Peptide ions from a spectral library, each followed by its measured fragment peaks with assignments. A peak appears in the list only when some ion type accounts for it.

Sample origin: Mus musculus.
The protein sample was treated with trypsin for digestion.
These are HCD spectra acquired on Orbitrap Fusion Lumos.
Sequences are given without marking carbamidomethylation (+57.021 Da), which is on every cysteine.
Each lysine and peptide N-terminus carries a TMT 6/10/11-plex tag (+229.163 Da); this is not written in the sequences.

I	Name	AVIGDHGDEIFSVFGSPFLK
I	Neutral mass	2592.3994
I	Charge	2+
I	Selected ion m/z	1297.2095
m/e  INTENSITY  ion
217.133  44  internal PF-CO
230.170  594  whole tag
245.128  57  internal PF
273.212  158  a1
301.207  482  b1
310.114  66  internal GDH
372.281  167  a2
376.276  568  y1
400.276  595  b2
439.157  42  internal HGDE
485.365  57  a3
489.360  292  y2
513.360  292  b3
570.381  97  b4
618.824  89  b10^2
636.428  61  y3
685.408  1000  b5
726.870  80  b12-H2O^2
727.371  116  b12-H2O^2 M+1
733.481  816  y4
794.472  112  a6
820.512  178  y5
822.467  201  b6
877.534  296  y6
879.488  81  b7
976.504  43  b8-H2O
994.514  371  b8
1024.602  316  y7
1095.562  120  a9
1123.557  295  b9
1123.668  69  y8
1208.646  90  a10
1210.701  131  y9
1236.642  156  b10
1288.701  83  precursor-NH3^2
1357.770  111  y10
1358.774  123  y10 M+1
1383.709  102  b11
1452.730  106  b12-H2O
1453.733  123  b12-H2O M+1
1470.739  50  b12
END
Probability: 99%